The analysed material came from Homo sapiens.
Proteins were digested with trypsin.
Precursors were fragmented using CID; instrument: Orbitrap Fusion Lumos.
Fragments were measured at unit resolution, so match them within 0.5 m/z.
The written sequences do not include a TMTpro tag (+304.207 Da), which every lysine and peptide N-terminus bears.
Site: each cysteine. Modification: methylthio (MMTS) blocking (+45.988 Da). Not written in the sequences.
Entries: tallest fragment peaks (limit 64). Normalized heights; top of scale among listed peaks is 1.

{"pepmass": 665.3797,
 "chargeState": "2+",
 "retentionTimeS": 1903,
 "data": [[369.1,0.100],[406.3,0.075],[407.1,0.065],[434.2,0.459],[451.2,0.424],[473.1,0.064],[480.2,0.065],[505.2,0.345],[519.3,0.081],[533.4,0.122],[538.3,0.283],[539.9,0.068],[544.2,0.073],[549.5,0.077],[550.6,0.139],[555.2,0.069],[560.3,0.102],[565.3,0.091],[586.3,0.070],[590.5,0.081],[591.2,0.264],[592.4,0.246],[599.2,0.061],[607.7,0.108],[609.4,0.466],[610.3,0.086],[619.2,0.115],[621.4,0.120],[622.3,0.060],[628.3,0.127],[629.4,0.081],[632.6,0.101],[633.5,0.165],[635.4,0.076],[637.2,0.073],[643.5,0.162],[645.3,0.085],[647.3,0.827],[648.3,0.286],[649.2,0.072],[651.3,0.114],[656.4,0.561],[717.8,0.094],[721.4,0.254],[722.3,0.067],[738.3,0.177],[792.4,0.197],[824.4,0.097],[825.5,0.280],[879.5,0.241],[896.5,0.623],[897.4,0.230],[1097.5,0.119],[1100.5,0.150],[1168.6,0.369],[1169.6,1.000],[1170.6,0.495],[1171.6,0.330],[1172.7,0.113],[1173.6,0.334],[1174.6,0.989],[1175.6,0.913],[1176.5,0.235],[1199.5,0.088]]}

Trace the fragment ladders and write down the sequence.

The precursor ion at m/z 665.3797 carries charge 2+, so its neutral mass is 1328.745 Da.

y ladder, read from the C-terminal end, beginning with water plus a proton (19.018):
y1 451.2: +432.2 = K(+304.21)
y2 538.3: +87.1 = S
y3 609.4: +71.1 = A
y4 738.3: +128.9 = E
y5 825.5: +87.2 = S
y6 896.5: +71.0 = A
Mass difference, last y ion to MH+: 433.3 = E with the terminal +304.21

b ladder (N-terminus first), start = proton (1.007):
b1 434.2: +433.2 = E with the terminal +304.21
b2 505.2: +71.0 = A
b? 792.4: +287.2 = possibly M + R, or T + W (order not shown)
Whole peptide (MH+, less water) minus the last b ion: 519.3 = possibly K(+304.21) + S (order not shown)

The peptide in the match is EASEASK, at 1328.743 Da by calculation.

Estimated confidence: near certain
What each peak is:
a1: 406.3
b1: 434.2
y1: 451.2
b2: 505.2
y2: 538.3
y3: 609.4
y3 13C: 610.3
precursor-H2O(2+): 656.4
b4 or y4-NH3: 721.4
y4: 738.3
b5: 792.4
y5: 825.5
b6 or y6-NH3: 879.5
y6: 896.5
y6 13C: 897.4